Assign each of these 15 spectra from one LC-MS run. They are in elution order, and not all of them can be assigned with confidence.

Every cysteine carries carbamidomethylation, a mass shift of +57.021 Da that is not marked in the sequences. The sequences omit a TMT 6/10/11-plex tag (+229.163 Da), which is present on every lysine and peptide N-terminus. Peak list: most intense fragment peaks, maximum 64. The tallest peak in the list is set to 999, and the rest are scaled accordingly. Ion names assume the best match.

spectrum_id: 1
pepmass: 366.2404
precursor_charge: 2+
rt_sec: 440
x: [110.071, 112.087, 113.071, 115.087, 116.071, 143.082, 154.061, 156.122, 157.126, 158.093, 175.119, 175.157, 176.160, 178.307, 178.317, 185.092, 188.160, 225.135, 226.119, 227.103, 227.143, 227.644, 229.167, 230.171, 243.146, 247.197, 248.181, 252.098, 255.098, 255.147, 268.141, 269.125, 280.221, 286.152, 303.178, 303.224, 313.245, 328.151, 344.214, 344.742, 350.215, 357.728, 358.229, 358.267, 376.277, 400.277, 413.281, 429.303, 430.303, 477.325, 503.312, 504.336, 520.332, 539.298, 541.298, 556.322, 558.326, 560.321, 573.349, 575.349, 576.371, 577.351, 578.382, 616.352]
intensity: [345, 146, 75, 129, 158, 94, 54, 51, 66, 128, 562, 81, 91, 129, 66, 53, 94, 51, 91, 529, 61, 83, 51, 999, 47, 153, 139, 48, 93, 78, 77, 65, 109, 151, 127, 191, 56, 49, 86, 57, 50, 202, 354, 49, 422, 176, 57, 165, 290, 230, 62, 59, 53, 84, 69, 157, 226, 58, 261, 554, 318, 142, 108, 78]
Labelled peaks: no ion series assigned
Call: none found

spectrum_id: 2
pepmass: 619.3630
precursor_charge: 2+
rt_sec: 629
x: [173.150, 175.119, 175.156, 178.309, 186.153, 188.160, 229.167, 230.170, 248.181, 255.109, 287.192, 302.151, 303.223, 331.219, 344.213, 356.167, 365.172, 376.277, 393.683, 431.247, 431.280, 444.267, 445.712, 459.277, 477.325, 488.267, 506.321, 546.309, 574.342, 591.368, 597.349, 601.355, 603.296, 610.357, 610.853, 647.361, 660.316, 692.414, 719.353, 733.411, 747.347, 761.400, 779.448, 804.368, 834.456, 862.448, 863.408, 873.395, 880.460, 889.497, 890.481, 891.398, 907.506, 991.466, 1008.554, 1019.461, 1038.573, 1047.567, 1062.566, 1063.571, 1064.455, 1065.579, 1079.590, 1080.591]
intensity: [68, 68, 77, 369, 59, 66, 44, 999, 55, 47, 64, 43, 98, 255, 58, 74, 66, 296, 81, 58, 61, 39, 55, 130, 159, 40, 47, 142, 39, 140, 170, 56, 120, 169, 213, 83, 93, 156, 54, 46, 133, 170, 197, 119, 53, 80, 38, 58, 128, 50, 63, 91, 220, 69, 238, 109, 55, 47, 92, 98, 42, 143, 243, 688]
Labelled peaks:
175.119,y1
546.309,y4
647.361,y5
331.219,b1
591.368,b3
692.414,b4
907.506,b6
889.497,b6-H2O
890.481,b6-NH3
303.223,a1
610.357,parent-H2O++
610.853,parent-NH3++
230.170,intact tag
Call: TFLTTNRR
Chance of being right: 0.45
Not ruled out: other, 0.55

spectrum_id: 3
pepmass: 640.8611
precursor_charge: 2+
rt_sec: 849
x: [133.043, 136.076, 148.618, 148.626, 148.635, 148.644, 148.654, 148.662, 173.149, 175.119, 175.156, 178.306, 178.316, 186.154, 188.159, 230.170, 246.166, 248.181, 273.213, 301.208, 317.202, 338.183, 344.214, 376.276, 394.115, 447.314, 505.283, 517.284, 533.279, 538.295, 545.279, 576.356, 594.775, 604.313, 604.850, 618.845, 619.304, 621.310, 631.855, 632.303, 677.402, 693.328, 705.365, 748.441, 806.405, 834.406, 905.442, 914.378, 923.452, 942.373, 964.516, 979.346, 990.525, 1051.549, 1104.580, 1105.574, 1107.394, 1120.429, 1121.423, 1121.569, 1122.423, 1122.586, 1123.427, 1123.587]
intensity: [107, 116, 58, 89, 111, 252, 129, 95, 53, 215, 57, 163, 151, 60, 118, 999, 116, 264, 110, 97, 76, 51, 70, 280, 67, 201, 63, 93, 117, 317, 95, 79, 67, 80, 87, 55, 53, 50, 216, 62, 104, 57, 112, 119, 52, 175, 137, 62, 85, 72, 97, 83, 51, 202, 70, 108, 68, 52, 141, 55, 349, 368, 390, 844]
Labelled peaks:
376.276,y1
447.314,y2
576.356,y3
677.402,y4
748.441,y5
964.516,y7
317.202,b1
533.279,b3
604.313,b4
705.365,b5
834.406,b6
905.442,b7
505.283,a3
806.405,a6
631.855,parent-H2O++
230.170,intact tag
Call: SSEATEAK
Chance of being right: 0.90

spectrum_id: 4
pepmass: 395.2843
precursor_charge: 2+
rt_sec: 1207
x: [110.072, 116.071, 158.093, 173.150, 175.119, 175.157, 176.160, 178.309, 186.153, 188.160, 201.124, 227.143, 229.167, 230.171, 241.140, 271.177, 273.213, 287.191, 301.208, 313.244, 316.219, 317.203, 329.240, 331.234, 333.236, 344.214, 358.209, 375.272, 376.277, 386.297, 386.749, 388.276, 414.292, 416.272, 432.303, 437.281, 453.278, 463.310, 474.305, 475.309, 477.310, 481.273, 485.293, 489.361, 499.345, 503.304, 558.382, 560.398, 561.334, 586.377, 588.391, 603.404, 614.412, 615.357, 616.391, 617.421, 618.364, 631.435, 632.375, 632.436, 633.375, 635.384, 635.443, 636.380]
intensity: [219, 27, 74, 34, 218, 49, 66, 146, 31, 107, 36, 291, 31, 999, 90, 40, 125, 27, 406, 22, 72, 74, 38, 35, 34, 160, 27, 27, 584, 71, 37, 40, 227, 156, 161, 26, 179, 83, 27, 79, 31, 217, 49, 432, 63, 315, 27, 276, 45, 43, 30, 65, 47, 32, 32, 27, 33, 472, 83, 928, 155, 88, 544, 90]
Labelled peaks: no ion series assigned
Call: no peptide assigned

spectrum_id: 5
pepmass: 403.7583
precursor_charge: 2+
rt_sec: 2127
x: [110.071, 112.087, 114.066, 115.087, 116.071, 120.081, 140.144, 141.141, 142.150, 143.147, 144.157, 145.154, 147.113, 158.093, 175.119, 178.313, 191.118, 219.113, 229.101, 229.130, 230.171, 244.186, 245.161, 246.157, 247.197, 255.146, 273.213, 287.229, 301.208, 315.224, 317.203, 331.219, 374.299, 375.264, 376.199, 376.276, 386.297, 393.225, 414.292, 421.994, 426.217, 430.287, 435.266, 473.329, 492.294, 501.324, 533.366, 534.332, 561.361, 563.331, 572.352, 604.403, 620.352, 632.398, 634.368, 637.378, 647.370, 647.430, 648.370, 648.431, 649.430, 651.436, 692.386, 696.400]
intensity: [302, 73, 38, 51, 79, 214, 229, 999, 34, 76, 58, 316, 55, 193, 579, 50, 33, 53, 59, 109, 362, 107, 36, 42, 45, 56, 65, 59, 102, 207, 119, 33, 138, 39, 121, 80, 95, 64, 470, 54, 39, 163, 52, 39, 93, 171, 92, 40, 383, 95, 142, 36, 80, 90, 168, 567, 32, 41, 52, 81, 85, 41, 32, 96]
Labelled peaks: no ion series assigned
Call: unknown

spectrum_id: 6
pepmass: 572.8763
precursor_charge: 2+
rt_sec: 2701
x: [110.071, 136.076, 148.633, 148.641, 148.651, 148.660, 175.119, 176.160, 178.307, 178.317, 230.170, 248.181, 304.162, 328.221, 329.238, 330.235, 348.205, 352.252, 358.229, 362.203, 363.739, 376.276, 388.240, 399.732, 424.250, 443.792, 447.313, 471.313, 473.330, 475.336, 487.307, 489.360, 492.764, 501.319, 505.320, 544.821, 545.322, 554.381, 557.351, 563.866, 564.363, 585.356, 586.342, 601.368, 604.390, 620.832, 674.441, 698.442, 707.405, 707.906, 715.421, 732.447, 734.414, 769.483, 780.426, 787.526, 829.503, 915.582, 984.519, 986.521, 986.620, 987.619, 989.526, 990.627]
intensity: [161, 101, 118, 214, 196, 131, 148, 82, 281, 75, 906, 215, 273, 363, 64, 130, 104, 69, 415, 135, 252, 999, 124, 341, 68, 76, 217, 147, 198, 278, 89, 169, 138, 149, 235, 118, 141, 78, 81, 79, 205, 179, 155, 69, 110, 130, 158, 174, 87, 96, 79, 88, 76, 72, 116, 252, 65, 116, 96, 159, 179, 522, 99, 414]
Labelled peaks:
376.276,y1
447.313,y2
674.441,y4
787.526,y5
358.229,b2
471.313,b3
585.356,b4
698.442,b5
769.483,b6
330.235,a2
563.866,parent-H2O++
564.363,parent-NH3++
230.170,intact tag
Call: GALNIAK
Chance of being right: 0.65
Not ruled out: other, 0.35

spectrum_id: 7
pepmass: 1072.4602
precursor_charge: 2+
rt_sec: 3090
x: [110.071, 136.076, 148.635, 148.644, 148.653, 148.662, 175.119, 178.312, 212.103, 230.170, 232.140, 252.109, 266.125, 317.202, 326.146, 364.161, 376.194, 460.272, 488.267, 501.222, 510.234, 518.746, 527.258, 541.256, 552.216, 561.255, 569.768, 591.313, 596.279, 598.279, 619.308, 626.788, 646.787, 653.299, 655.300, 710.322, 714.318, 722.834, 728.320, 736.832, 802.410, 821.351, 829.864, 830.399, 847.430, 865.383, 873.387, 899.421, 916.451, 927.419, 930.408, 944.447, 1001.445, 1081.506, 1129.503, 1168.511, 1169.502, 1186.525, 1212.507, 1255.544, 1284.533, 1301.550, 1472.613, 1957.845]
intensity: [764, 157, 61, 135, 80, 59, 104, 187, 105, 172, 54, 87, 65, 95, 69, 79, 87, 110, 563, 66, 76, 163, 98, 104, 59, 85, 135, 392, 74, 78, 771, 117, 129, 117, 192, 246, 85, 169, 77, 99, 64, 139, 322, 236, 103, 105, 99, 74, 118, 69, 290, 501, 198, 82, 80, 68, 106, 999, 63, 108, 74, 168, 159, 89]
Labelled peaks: no ion series assigned
Call: no reliable match

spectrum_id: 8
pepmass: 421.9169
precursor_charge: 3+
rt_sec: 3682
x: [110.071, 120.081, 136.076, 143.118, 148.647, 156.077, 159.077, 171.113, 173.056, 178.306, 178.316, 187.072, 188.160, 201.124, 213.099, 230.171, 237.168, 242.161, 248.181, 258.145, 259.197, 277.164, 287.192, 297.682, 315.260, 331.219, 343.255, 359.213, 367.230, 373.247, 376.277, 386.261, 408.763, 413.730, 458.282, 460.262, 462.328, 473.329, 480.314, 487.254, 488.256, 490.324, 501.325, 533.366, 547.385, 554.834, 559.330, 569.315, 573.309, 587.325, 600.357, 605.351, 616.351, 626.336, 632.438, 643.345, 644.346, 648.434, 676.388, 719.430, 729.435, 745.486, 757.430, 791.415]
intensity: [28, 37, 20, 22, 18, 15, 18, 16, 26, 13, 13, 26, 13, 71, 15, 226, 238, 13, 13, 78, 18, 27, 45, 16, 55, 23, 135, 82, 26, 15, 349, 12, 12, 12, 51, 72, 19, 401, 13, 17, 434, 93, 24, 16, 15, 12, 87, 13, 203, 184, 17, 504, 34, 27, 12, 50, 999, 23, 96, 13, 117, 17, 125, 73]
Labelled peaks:
376.277,y1
473.329,y2
237.168,y2++
343.255,b1
490.324,b2
605.351,b3
676.388,b4
791.415,b5
315.260,a1
462.328,a2
120.081,imm F
230.171,intact tag
Call: LFDADPK
Chance of being right: 0.85
Not ruled out: other, 0.15

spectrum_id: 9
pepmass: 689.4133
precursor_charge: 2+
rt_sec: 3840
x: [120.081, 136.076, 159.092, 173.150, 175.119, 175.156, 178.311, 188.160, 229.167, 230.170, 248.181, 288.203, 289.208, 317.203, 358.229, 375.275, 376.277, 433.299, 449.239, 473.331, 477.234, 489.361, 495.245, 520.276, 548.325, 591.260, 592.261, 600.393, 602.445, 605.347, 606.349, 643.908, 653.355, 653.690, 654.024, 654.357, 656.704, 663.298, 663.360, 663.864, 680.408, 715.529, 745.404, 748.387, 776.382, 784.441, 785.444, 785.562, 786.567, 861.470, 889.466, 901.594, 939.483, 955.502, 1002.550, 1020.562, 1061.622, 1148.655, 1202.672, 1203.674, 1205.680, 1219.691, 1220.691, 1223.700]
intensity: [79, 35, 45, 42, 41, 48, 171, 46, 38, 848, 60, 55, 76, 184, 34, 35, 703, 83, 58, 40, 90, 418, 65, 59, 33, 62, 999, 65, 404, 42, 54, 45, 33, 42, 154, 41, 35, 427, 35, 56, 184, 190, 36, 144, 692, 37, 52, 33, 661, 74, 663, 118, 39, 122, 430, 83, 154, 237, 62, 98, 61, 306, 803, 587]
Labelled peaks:
376.277,y1
489.361,y2
602.445,y3
715.529,y4
663.298,b4
776.382,b5
889.466,b6
1002.550,b7
748.387,a5
861.470,a6
680.408,parent-H2O++
230.170,intact tag
Call: EGCSLLLK
Chance of being right: 0.35
Not ruled out: other, 0.65

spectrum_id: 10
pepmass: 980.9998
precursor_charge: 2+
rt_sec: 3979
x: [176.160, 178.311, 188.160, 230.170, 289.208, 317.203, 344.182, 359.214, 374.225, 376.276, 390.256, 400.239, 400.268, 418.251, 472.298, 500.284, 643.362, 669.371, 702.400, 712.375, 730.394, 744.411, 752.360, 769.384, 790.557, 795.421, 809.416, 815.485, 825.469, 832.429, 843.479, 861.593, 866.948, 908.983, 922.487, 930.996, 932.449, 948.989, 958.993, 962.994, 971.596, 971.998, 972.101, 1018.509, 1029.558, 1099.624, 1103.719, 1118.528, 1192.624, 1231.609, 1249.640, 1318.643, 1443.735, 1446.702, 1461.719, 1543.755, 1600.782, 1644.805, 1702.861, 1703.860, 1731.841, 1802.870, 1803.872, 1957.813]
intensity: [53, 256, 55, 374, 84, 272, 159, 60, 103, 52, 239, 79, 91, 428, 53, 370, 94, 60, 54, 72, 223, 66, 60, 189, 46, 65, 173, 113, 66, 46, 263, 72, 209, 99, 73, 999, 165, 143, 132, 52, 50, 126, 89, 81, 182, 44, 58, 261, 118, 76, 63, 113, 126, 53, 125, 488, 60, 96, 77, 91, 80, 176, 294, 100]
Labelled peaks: no ion series assigned
Call: unidentified

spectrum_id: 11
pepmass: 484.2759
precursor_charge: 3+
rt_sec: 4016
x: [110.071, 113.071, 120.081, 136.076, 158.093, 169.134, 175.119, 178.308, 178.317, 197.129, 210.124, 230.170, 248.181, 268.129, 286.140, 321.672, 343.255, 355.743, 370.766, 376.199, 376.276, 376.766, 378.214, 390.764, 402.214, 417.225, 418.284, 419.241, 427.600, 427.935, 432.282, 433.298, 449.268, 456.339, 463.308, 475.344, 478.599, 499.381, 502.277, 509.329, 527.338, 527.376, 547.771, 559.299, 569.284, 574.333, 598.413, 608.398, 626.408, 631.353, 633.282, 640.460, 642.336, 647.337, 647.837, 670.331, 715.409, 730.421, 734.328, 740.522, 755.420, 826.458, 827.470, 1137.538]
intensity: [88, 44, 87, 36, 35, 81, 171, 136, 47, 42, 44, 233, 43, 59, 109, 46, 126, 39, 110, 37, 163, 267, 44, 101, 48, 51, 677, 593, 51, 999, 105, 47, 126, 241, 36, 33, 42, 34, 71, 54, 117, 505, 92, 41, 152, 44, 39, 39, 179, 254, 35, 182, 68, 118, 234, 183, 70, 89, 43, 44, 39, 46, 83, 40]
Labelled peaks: no ion series assigned
Call: unassigned

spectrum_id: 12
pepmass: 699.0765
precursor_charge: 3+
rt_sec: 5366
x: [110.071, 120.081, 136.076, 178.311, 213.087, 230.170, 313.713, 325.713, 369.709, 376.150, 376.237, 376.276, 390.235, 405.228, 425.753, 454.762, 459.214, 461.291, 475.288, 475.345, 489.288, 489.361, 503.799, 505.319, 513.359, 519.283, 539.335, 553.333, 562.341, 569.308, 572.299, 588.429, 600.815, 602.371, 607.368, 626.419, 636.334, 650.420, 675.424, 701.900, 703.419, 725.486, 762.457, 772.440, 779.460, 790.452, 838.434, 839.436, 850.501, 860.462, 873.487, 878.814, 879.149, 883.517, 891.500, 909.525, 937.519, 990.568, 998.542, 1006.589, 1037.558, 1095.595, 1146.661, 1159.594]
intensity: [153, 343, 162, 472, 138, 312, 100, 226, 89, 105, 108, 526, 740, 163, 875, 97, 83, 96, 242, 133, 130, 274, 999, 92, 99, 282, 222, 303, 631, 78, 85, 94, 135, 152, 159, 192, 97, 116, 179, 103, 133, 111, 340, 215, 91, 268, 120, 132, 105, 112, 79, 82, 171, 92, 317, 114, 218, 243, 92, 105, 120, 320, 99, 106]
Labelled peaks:
376.276,y1
505.319,y2
562.341,y3
675.424,y4
762.457,y5
891.500,y6
990.568,y7
1146.661,y9
513.359,b3
650.420,b4
325.713,b4++
779.460,b5
390.235,b5++
850.501,b6
425.753,b6++
475.288,b7++
1006.589,b8
503.799,b8++
553.333,b9++
873.487,y6-H2O
701.900,b12-H2O++
110.071,imm H
230.170,intact tag
Call: ILGHEAVGVVESIGEK
Chance of being right: 0.99
Probably mixed in: TTGLTSFPDYLVLHM[Oxidation]R, 3+, precursor 699.38. Ions: y3 459.214, b3 489.288, y4 572.299, b4 602.371, b5 703.419, b6 790.452, b7 937.519, y9 1159.594

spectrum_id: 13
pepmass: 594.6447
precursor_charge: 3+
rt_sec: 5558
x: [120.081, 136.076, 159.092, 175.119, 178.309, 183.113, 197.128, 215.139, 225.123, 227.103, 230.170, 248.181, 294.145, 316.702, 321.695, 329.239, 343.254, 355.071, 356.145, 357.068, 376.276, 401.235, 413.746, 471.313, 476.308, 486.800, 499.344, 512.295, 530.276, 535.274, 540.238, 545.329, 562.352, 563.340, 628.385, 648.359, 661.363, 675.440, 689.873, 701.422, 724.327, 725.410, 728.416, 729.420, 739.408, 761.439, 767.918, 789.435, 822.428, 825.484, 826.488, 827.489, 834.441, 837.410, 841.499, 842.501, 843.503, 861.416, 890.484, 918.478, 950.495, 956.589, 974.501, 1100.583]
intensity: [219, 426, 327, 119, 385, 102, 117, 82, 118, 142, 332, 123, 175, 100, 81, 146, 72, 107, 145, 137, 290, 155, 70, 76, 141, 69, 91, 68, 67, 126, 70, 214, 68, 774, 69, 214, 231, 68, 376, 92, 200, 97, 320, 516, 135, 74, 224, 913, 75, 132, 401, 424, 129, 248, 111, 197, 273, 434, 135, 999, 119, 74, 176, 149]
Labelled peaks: no ion series assigned
Call: unknown

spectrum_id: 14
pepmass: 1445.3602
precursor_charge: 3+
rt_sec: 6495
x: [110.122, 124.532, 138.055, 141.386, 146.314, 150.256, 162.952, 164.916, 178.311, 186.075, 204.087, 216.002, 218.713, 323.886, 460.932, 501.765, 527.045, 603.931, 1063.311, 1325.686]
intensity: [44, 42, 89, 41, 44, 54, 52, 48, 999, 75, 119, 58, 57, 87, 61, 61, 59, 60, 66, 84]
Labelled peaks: no ion series assigned
Call: no confident match

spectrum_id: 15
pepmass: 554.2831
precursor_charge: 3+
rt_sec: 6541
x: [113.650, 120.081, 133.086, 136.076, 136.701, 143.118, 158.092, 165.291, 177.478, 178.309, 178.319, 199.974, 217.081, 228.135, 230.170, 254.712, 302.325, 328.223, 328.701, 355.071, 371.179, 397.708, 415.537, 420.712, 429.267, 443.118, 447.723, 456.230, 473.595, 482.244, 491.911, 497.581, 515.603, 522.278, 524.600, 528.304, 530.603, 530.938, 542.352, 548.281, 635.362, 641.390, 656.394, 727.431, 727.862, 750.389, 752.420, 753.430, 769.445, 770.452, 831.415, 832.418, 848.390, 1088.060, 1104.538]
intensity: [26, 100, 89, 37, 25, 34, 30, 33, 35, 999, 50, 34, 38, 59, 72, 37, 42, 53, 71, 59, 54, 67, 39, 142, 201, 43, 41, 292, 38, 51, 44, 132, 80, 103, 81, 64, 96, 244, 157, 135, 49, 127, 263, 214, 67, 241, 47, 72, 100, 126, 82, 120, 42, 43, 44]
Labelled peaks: no ion series assigned
Call: unknown

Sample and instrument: The sample under study is from Arabidopsis thaliana. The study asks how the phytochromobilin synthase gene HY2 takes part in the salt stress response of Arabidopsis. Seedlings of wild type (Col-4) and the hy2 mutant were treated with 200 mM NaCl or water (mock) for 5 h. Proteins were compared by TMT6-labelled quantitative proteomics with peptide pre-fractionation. The sample: strain: Col-4; material: seedlings; genotype: wild type; medium: half-strength Murashige and Skoog, 1% sucrose, agar; fraction: 5. The peptides result from digestion with trypsin. Fragment spectra were generated by HCD and measured on Orbitrap Fusion Lumos.